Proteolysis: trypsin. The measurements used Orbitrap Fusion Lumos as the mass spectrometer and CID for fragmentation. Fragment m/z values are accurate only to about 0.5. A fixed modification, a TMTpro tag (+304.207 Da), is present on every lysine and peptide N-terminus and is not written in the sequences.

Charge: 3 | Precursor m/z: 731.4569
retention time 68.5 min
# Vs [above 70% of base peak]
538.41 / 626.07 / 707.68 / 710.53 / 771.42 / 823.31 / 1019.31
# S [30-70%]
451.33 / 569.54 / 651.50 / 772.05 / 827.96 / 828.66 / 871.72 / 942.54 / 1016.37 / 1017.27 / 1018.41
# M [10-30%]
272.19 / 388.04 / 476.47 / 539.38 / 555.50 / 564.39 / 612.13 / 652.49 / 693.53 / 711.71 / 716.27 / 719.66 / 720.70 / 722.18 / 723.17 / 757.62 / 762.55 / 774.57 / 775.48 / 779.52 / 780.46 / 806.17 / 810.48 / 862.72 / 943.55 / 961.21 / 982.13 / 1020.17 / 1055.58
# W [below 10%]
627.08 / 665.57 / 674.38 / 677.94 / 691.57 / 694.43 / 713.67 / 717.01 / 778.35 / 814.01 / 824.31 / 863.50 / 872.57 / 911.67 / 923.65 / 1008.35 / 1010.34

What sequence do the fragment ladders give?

With m/z 731.4569 and charge 3+, the precursor has a neutral mass of 2191.349 Da.

y series, read from the C-terminus, starting from water plus a proton (19.018):
y1 451.33: +432.31 = K(+304.21)
y2 538.41: +87.08 = S
y3 651.50: +113.09 = L/I
y4 779.52: +128.02 = Q
y5 942.54: +163.02 = Y
y6 1055.58: +113.04 = L/I
Step from the last y ion to MH+: 1136.78 = an unread stretch

That gives [gap 1136.78]LYQLSK; these steps do not settle the rest. Each L may be isoleucine.

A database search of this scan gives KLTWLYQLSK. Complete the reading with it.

Gap 1136.78 -> [TMTpro]-K[TMTpro]LTW (1136.720)
The whole peptide comes to 2191.355 Da, against 2191.349 measured.

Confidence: 99%
Annotation: b5²⁺ 626.07; b6²⁺ 707.68; b7²⁺ 771.42; y2 538.41; b8²⁺ 827.96; y3 651.50; y1 451.33; y5 942.54; b4²⁺ 569.54; b9²⁺ 871.72; y4 779.52; y4 iso1 780.46; b7-H2O²⁺ or y4-NH3 762.55; y5 iso1 943.55; b3²⁺ 476.47; y2 iso1 539.38; b9-H2O²⁺ 862.72; y6 1055.58; y3 iso1 652.49; a3 923.65